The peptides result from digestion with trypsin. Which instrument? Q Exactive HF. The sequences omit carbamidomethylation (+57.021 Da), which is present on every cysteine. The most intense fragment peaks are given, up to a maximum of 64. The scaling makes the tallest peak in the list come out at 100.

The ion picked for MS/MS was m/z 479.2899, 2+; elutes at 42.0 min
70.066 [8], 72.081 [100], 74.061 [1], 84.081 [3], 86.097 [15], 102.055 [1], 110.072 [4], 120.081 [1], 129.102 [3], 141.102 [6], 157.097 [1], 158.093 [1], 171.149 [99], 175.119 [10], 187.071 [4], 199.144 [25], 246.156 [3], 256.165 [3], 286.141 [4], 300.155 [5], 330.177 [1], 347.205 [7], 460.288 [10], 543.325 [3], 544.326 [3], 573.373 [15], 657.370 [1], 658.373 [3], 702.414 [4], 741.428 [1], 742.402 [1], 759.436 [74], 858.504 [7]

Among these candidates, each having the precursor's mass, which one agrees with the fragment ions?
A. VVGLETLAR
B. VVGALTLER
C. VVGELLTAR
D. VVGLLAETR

VVGELLTAR (C). Number of matched b and y ions: 8 for A, 6 for B, 10 for C and 6 for D.

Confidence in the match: very strong, 99%
Annotated peaks: 72.081 is V immonium | 171.149 is a2 | 759.436 is y7 | 199.144 is b2 | 573.373 is y5 | 86.097 is L/I immonium | 175.119 is y1 | 460.288 is y4 | 858.504 is y8 | 347.205 is y3 | 300.155 is GEL internal | 286.141 is VGE internal | 702.414 is y6 | 187.071 is GE internal | 256.165 is b3 | 129.102 is VG-CO internal | 246.156 is y2 | 74.061 is T immonium | 330.177 is y3-NH3 | 158.093 is y1-NH3 | 102.055 is E immonium | 741.428 is y7-H2O | 157.097 is VG internal